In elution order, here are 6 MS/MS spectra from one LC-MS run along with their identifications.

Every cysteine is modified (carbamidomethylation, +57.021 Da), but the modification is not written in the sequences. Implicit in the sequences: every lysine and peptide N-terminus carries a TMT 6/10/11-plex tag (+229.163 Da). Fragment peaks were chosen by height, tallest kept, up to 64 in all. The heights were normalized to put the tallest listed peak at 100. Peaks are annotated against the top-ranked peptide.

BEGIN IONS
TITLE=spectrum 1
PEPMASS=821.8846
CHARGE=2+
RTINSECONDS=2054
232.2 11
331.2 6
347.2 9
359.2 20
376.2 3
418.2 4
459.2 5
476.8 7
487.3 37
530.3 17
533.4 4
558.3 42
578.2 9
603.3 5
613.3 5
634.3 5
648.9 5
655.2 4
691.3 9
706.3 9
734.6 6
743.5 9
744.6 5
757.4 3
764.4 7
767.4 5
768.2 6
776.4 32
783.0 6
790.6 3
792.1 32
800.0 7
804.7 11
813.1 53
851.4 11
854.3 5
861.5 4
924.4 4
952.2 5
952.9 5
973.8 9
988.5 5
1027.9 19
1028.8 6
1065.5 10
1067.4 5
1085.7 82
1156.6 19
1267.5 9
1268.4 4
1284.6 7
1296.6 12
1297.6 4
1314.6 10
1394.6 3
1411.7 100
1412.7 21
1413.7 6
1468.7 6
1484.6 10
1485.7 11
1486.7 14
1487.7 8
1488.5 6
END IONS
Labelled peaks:
232.2  y2 +GR
347.2  y3 +N(+0.98)
418.2  y4 +A
578.2  y5 +C
691.3  y6 +I
851.4  y7 +C
988.5  y8 +H
1085.7  y9 +P
1156.6  y10 +A
1284.6  y11 +Q
359.2  b1 +E
487.3  b2 +Q
558.3  b3 +A
655.2  b4 +P
792.1  b5 +H
1065.5  b7 +CI
1296.6  b9 +CA
1411.7  b10 +N(+0.98)
706.3  b10^2+
1468.7  b11 +G
1067.4  y9-H2O
1267.5  y11-NH3
1394.6  b10-NH3
331.2  a1
459.2  a2
530.3  a3
764.4  a5
813.1  parent-H2O^2+
1268.4  y11-NH3 13C
1297.6  b9 13C
1412.7  b10 13C
Match: EQAPHCICAN(+0.98)GR [99%]
Theoretical neutral mass: 1641.7555 Da; Precursor mass error: -0.5 ppm; Bond coverage: 11 of 11; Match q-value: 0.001

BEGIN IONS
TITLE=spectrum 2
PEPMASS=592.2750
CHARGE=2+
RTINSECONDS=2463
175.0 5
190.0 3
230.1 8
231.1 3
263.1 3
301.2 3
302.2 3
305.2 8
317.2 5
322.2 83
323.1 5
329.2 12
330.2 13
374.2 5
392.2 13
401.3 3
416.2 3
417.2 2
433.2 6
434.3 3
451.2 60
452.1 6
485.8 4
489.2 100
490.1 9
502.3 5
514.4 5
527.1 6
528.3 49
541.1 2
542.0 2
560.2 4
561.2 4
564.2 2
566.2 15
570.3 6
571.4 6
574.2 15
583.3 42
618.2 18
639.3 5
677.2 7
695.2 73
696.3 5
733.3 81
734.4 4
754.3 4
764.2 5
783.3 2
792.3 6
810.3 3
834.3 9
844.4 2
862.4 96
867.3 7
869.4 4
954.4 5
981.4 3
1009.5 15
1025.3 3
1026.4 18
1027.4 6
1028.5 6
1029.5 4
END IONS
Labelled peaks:
175.0  y1 +R
322.2  y2 +F
451.2  y3 +E
566.2  y4 +D
695.2  y5 +E
810.3  y6 +N(+0.98)
867.3  y7 +G
317.2  b1 +S
374.2  b2 +G
489.2  b3 +N(+0.98)
618.2  b4 +E
733.3  b5 +D
862.4  b6 +E
1009.5  b7 +F
305.2  y2-NH3
433.2  y3-H2O
677.2  y5-H2O
792.3  y6-H2O
844.4  b6-H2O
834.3  a6
981.4  a7
583.3  parent-H2O^2+
452.1  y3 13C
490.1  b3 13C
696.3  y5 13C
734.4  b5 13C
Match: SGN(+0.98)EDEFR [99%]
Theoretical neutral mass: 1182.5356 Da; Precursor mass error: -0.1 ppm; Bond coverage: 7 of 7; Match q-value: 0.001

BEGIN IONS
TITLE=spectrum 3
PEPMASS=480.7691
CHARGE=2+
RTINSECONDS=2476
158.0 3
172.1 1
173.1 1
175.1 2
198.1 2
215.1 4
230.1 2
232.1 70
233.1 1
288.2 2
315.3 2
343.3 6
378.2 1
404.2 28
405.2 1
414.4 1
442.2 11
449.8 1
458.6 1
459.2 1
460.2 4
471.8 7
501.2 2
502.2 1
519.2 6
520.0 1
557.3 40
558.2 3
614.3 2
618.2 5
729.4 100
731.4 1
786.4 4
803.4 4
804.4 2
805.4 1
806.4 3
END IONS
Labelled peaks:
175.1  y1 +R
232.1  y2 +G
404.2  y4 +GD
519.2  y5 +N(+0.98)
618.2  y6 +V
343.3  b1 +L
442.2  b2 +V
557.3  b3 +N(+0.98)
614.3  b4 +G
729.4  b5 +D
786.4  b6 +G
158.0  y1-NH3
215.1  y2-NH3
471.8  parent-H2O^2+
405.2  y4 13C
520.0  y5 13C
558.2  b3 13C
Match: LVN(+0.98)GDGR [99%]
Theoretical neutral mass: 959.5239 Da; Precursor mass error: -0.3 ppm; Bond coverage: 6 of 6; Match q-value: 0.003

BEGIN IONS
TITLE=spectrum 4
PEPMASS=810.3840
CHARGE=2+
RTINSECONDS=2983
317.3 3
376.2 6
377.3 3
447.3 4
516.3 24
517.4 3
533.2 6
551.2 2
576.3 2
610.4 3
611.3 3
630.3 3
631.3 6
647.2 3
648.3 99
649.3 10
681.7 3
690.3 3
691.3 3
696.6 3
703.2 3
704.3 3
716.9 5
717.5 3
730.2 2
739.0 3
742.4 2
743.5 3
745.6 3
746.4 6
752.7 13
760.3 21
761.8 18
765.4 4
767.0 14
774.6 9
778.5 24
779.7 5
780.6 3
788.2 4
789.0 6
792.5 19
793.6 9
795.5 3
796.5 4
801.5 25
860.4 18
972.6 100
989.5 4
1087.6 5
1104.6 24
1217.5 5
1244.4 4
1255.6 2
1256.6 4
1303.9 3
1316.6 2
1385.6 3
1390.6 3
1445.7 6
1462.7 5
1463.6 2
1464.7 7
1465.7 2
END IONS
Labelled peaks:
516.3  y4
760.3  y6 +ED
972.6  y8 +PN(+0.98)
317.3  b1 +S
533.2  b3 +SE
648.3  b4 +D
860.4  b6 +PN(+0.98)
989.5  b7 +E
1104.6  b8 +D
1217.5  b9 +I
1316.6  b10 +V
1445.7  b11 +E
742.4  y6-H2O
743.5  y6-NH3
630.3  b4-H2O
376.2  a2
801.5  parent-H2O^2+
517.4  y4 13C
649.3  b4 13C
Match: SSEDPN(+0.98)EDIVER [99%]
Theoretical neutral mass: 1618.7525 Da; Precursor mass error: +0.6 ppm; Bond coverage: 9 of 11; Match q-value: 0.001

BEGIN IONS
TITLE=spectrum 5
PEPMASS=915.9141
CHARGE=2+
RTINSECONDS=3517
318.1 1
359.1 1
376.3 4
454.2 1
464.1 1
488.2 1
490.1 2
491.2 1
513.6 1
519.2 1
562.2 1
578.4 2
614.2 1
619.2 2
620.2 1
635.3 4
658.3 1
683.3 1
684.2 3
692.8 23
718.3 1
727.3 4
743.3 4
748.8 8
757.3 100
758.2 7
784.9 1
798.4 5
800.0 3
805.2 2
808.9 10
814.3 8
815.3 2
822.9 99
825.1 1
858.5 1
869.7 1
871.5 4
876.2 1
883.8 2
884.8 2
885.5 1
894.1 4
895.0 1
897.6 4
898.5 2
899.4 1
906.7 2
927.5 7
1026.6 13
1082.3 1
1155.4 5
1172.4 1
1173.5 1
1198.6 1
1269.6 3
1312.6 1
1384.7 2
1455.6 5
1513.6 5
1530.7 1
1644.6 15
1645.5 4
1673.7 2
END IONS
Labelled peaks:
318.1  y3 +MPA
562.2  y5 +DE
727.3  b4
798.4  b5 +A
927.5  b6 +E
1026.6  b7 +V
1155.4  b8 +E
578.4  b8^2+
1269.6  b9 +N
635.3  b9^2+
1384.7  b10 +D
692.8  b10^2+
1513.6  b11 +E
757.3  b11^2+
1644.6  b12 +M
822.9  b12^2+
871.5  b13^2+ +P
814.3  b12-NH3^2+ or b12-H2O^2+
1645.5  b12 13C
Match: SHCIAEVENDEMPA [99%]
Theoretical neutral mass: 1829.8127 Da; Precursor mass error: +0.5 ppm; Bond coverage: 10 of 13; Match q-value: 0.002

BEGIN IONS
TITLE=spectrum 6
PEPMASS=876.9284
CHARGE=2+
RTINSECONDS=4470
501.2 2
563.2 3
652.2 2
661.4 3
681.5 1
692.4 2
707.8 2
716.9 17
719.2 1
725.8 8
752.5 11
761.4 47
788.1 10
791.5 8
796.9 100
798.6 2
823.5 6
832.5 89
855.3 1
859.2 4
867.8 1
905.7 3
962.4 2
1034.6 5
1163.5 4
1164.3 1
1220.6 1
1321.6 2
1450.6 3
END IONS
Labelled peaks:
962.4  y10
563.2  b3 +SFV
692.4  b4 +E
791.5  b5 +V
1034.6  b7 +NE
1163.5  b8 +E
1220.6  b9 +G
1321.6  b10 +T
1450.6  b11 +E
Match: SFVEVNEEGTEAAAA [90%]
Theoretical neutral mass: 1751.8417 Da; Precursor mass error: +0.3 ppm; Bond coverage: 8 of 14; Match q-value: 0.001

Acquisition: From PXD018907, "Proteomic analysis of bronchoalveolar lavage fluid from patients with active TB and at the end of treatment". Species: Homo sapiens. Recorded for this sample: material: bronchoalveolar lavage fluid supernatant; mixed groups: active TB pretreatment and end of treatment in one TMT set; extract: albumin and IgG depleted, C18 StageTip fractionated peptides; fraction: fraction 1. Digest: trypsin. Fragmentation: CID; instrument: Orbitrap Fusion Lumos. Fragment masses are of low resolution, good to about 0.5 m/z.